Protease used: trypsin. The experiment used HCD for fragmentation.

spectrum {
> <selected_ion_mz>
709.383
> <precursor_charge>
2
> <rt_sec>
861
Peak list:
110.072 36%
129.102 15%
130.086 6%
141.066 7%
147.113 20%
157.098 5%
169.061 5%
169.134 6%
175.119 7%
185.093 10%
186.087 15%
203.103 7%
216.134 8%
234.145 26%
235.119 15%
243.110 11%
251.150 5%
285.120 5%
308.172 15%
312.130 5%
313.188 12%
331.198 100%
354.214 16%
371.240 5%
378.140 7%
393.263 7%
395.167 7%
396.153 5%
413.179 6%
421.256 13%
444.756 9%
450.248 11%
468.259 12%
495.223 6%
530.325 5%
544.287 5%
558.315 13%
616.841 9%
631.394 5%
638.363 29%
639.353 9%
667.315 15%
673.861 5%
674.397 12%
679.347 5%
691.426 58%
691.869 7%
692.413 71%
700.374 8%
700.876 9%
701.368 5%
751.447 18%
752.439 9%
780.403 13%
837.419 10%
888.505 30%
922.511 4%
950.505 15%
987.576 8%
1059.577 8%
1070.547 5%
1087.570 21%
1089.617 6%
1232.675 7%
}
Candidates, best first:
1) ANGSTVHIGIHPSK	0.99
Formula: C61H100N20O19 | Theoretical neutral mass: 1416.7474 Da | Backbone bonds with an ion: 12 of 13 | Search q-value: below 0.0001 | Order taken from the database: S4-T5
Marked peaks:
| m/z | ion |
|---|---|
| 331.198 | y(3)+ |
| 110.072 | imm H |
| 888.505 | y(8)+ |
| 638.363 | y(6)+ |
| 234.145 | y(2)+ |
| 1087.570 | b(11)+ |
| 147.113 | y(1)+ |
| 751.447 | y(7)+ |
| 129.102 | y(1)-H2O+ |
| 950.505 | b(10)+ |
| 308.172 | int(HIG) |
| 667.315 | b(7)+ |
| 235.119 | int(HP) |
| 186.087 | b(2)+ |
| 421.256 | int(HIGI) |
| 780.403 | b(8)+ |
| 468.259 | y(4)+ |
| 313.188 | y(3)-H2O+ |
| 243.110 | b(3)+ |
| 450.248 | y(4)-H2O+ |
| 837.419 | b(9)+ |
| 185.093 | int(PS) |
| 444.756 | y(8)++ |
| 700.876 | precursor-H2O++ 13C |
| 616.841 | y(12)++ |
| 700.374 | precursor-H2O++ |
| 987.576 | y(9)+ |
| 216.134 | y(2)-H2O+ |
| 1059.577 | a(11)+ |
| 1232.675 | y(12)+ |
| 130.086 | y(1)-NH3+ |
| 413.179 | b(5)-H2O+ |
| 169.061 | b(2)-NH3+ |
| 251.150 | int(HI) |
| 673.861 | y(13)++ |
| 157.098 | int(PS-CO) |
| 544.287 | b(11)++ |
| 312.130 | b(4)-H2O+ |
| 1070.547 | b(11)-NH3+ |
| 922.511 | a(10)+ |